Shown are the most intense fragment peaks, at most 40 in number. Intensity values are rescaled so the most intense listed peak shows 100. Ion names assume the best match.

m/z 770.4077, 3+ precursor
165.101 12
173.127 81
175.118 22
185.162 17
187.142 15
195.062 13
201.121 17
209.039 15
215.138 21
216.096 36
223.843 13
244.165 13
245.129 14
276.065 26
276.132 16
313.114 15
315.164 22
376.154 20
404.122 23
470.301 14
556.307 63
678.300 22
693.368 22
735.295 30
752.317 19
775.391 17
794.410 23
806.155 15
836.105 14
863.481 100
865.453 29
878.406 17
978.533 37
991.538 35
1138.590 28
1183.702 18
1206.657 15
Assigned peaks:
m/z 173.127: a(2)
m/z 201.121: b(2)
m/z 216.096: int(SAG)
m/z 244.165: y(2)
m/z 315.164: b(3)
m/z 376.154: int(LM[Oxidation]D)
m/z 556.307: y(6)
m/z 693.368: y(7)
m/z 775.391: y(15)-H2O²⁺
m/z 794.410: y(8)
m/z 865.453: y(9)
m/z 978.533: y(10)
m/z 1206.657: y(12)
Assignment: SLNTNVITLM[Oxidation]DLLATHPSAGPK 90%
PTMs: oxidation on M10
Molecular formula: C100H169N27O33S
Calculated monoisotopic mass: 2308.2097 Da
Intensity explained: 43%
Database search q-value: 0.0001
Observed mass: 2308.201 Da
Residues the ladder does not order: S1-L2, T4-M10, D11-L12, P17-G20, P21-K22

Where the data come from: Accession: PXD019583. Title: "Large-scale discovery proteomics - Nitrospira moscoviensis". The sample was taken from Nitrospira moscoviensis. The sample: run type: fraction series; strain: M-1; genome: NZ_CP011801.1; material: cells; medium: NOB mineral salts medium with nitrite; setting: membrane bioreactor, steady state; extract: soluble protein fraction, high pH reversed-phase fractionated; fraction: high pH fraction 7. Protease used: trypsin. Source instrument: Q Exactive.